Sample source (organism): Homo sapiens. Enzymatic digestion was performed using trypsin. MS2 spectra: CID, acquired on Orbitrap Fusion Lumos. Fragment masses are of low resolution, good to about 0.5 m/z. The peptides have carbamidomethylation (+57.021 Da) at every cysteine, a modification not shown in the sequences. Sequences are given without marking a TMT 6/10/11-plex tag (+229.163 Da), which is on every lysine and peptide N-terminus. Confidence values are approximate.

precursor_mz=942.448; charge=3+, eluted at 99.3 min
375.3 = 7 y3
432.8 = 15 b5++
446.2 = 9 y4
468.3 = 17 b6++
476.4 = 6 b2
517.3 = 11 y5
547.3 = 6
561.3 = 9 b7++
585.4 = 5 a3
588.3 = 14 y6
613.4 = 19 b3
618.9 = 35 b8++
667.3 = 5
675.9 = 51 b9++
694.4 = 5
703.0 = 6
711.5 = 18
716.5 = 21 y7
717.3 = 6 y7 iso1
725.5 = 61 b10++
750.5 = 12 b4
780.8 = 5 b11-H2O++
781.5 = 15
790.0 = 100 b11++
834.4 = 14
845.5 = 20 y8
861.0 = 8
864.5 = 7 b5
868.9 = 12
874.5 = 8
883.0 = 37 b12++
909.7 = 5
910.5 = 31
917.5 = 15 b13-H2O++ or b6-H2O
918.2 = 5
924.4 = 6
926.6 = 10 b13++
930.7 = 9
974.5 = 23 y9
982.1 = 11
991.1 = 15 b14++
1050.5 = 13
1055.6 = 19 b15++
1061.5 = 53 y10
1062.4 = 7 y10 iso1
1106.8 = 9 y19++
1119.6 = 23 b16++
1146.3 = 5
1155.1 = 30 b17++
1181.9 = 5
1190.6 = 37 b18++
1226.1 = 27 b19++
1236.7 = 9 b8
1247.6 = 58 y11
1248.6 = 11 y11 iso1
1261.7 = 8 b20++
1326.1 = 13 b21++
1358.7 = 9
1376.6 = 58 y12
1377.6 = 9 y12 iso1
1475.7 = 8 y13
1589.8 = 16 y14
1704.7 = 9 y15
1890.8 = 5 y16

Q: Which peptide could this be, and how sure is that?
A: VFHHNAWDNVEWSEEQAAAAER
Match probability: 99%
Other contenders: nothing close

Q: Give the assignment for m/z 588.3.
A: m/z 588.3 is labelled y6, which refers to the last 6 residues (AAAAER), charge 1+.

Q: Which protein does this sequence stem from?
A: tRNA N(3)-cytidine methyltransferase METTL2A (METTL2A, Q96IZ6), residues 31 to 52 (not unique: other genes encoding it, 1).